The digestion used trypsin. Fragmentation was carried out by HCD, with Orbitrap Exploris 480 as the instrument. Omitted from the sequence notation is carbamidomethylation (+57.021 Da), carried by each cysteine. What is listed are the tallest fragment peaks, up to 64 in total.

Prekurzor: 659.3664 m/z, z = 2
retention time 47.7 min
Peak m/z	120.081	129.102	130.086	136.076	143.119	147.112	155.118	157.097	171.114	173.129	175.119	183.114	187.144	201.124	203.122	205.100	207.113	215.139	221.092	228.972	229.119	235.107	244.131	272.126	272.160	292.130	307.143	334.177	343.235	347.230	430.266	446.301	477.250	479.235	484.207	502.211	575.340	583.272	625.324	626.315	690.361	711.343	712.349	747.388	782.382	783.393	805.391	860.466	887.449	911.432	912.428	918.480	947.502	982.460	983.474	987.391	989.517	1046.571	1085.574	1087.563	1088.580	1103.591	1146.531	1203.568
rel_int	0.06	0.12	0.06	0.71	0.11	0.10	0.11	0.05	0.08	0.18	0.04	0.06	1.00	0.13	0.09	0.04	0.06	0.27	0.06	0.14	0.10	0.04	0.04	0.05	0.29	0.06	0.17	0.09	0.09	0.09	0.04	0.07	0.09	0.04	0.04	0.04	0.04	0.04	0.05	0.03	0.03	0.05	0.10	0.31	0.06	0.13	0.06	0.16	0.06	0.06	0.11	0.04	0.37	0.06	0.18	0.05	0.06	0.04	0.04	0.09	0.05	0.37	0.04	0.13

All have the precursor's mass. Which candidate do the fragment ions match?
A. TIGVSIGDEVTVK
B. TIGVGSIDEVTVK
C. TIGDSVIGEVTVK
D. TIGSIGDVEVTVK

A = TIGVSIGDEVTVK.

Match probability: 99%
Marked peaks:
| m/z | ion |
|---|---|
| 129.102 | y1-18 |
| 130.086 | y1-17 |
| 147.112 | y1 |
| 157.097 | internal GV |
| 173.129 | internal SI-28 |
| 183.114 | internal SI-18 |
| 187.144 | a2 |
| 201.124 | internal SI |
| 215.139 | b2 |
| 229.119 | internal EV |
| 272.160 | b3 |
| 347.230 | y3 |
| 446.301 | y4 |
| 575.340 | y5 |
| 690.361 | y6 |
| 747.388 | y7 |
| 860.466 | y8 |
| 947.502 | y9 |
| 1046.571 | y10 |
| 1085.574 | y11-18 |
| 1103.591 | y11 |
Apparently also in the isolation window: LGYAEASFGLCK, 2+, precursor 658.32. Ions: b2 171.114, y2 307.143, b3 334.177, y4 477.250, y7 782.382, y8 911.432, y9 982.460